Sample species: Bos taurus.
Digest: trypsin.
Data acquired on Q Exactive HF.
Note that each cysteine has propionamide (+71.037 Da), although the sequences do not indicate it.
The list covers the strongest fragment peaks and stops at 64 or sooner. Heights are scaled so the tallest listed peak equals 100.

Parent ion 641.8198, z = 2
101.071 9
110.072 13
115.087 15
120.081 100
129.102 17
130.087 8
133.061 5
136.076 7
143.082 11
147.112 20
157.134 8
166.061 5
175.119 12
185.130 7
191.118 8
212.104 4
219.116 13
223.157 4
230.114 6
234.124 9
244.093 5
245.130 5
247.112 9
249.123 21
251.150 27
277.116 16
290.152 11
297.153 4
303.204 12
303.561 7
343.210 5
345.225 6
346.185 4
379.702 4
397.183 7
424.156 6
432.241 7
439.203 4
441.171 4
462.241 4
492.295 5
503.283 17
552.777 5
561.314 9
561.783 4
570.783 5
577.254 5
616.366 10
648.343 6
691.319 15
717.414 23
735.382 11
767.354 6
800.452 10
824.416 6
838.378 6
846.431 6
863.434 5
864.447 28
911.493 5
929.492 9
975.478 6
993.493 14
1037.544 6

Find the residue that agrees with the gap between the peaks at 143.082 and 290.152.
Gap: 147.070 | Match: phenylalanine (F) | Residue mass: 147.068

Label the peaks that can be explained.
{"y_1": 147.112, "y_3": 303.204, "y_4": 432.241, "y_5": 503.283, "y_6": 616.366, "y_7": 717.414, "y_8": 864.447, "y_9": 993.493, "y_10++": 570.783, "b_2": 143.082, "b_3": 290.152, "y_1-H2O": 129.102, "y_1-NH3": 130.087, "y_8-CH4SO": 800.452, "y_8-H2O": 846.431, "y_9-CH4SO": 929.492, "y_9-H2O": 975.478, "y_10-H2O++": 561.783, "a_2": 115.087, "LA-CO internal": 157.134, "LA internal": 185.130, "FE-CO internal": 249.123, "FE internal": 277.116, "FEM(+15.99) internal": 424.156, "F immonium": 120.081}

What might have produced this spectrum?
AAFEM(+15.99)TLAEGVK
Match probability: 0.99

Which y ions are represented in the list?
y1, y3, y4, y5, y6, y7, y8, y9 and y10.

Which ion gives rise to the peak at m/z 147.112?
That peak, m/z 147.112, is y_1: the last residue (K), charge 1+.

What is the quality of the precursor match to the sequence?
Compared with the calculated m/z (641.8210), the error amounts to -1.9 ppm.